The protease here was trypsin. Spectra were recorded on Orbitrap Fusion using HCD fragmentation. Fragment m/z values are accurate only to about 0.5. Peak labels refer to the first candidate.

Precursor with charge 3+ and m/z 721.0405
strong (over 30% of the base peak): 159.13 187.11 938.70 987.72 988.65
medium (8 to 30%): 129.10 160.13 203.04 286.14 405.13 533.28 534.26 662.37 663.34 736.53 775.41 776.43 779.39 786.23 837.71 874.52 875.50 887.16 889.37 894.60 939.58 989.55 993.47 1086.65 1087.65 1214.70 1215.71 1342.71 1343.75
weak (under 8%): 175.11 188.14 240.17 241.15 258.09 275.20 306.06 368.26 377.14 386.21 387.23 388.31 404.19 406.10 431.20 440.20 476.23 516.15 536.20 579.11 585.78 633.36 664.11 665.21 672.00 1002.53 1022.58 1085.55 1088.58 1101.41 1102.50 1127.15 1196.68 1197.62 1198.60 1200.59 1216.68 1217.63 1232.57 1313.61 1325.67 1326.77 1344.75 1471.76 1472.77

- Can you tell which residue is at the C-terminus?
  Lysine, K.

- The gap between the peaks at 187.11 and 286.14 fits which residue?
  That is a gap of 99.03, so it matches valine (V) (residue mass 99.07).

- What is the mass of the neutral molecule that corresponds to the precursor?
  2160.100 Da, the result of (m/z minus 1.00728) times 3.

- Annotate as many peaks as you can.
  129.10: y1-H2O; 159.13: a2; 187.11: b2; 275.20: y2; 286.14: b3; 386.21: y3-H2O; 387.23: y3-NH3; 404.19: y3; 476.23: b5; 533.28: y4; 662.37: y5; 672.00: y11++; 736.53: y12++; 775.41: y6; 776.43: y6 isotope; 786.23: y13++; 874.52: y7; 875.50: y7 isotope; 887.16: y15++; 938.70: y16++; 987.72: y8; 1086.65: y9; 1087.65: y9 isotope; 1214.70: y10; 1215.71: y10 isotope; 1342.71: y11; 1343.75: y11 isotope; 1471.76: y12; 1472.77: y12 isotope

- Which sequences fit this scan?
  1. SVVCSDVEQQVIVIEEEKK: 99%